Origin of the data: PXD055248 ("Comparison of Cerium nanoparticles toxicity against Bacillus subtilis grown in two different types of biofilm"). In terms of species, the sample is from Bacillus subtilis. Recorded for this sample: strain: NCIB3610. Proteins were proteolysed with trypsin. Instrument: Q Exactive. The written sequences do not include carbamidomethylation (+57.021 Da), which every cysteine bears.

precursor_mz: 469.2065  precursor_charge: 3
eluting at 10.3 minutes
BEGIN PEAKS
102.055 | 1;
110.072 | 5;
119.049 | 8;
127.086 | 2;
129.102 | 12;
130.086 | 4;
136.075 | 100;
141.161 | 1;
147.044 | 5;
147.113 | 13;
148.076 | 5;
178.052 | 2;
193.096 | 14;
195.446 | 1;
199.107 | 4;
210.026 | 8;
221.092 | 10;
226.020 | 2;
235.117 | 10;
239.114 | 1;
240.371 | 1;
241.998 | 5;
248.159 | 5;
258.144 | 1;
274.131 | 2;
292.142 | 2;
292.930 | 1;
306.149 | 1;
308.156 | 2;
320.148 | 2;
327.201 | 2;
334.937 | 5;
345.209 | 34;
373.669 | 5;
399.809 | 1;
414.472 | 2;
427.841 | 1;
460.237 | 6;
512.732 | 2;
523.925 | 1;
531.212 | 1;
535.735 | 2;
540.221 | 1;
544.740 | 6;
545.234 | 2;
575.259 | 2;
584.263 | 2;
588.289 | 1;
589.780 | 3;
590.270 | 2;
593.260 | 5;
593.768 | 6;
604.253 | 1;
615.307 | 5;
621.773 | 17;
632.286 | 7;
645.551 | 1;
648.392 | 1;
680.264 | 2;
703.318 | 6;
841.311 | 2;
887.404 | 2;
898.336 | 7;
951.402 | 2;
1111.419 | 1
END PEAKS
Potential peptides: {"YGPHTM(+15.99)AGDDPTK": "99%"}
Mods: oxidation on M6
Error: -0.2 ppm
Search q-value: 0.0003
Measured neutral mass: 1404.598 Da
Order not fixed by the main ion series: T5-M6
Ions assigned: Y immonium at 136.075, y3 at 345.209, y12²⁺ at 621.773, a2 at 193.096, y1 at 147.113, y1-H2O at 129.102, b2 at 221.092, internal PH at 235.117, y6 at 632.286, y7 at 703.318, y4 at 460.237, y10²⁺ at 544.740, H immonium at 110.072, y2 at 248.159, y11²⁺ at 593.260, y1-NH3 at 130.086, internal PT at 199.107, y3-H2O at 327.201, y9 at 951.402, y10-H2O²⁺ at 535.735, y5 at 575.259, y11-H2O²⁺ at 584.263, y9-CH4SO at 887.404, y10-CH4SO²⁺ at 512.732, b10²⁺ at 531.212, internal HT at 239.114